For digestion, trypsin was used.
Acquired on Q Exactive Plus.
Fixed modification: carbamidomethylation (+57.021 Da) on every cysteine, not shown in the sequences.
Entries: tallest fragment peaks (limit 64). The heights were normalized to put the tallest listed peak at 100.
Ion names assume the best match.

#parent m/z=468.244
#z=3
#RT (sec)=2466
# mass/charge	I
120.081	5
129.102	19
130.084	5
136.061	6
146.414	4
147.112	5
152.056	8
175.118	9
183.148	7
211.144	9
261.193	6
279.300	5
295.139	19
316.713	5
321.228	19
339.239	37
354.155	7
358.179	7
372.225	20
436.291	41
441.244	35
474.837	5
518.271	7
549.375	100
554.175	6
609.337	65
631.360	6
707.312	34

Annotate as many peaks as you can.
147.112 = y1 +K, 372.225 = y3 +PQ, 707.312 = y6 +PAS[Phospho], 354.155 = y6²⁺, 339.239 = b3 +KPI, 436.291 = b4 +P, 549.375 = b5 +I, 129.102 = y1-H2O, 130.084 = y1-NH3, 441.244 = y4-H3PO4, 609.337 = y6-H3PO4, 321.228 = b3-H2O, 183.148 = internal PI-CO, 211.144 = internal PI, 358.179 = internal PIM[Oxidation]

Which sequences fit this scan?
1. KPIPIM[Oxidation]PAS[Phospho]PQK [very high]

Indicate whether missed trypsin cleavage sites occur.
None present.

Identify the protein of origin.
Dynamin-1-like protein (DNM1L, O00429), residues 608 to 619.

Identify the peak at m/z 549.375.
The m/z 549.375 peak is b5, meaning the first 5 residues (KPIPI), charge 1+.

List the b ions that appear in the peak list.
b3, b4 and b5.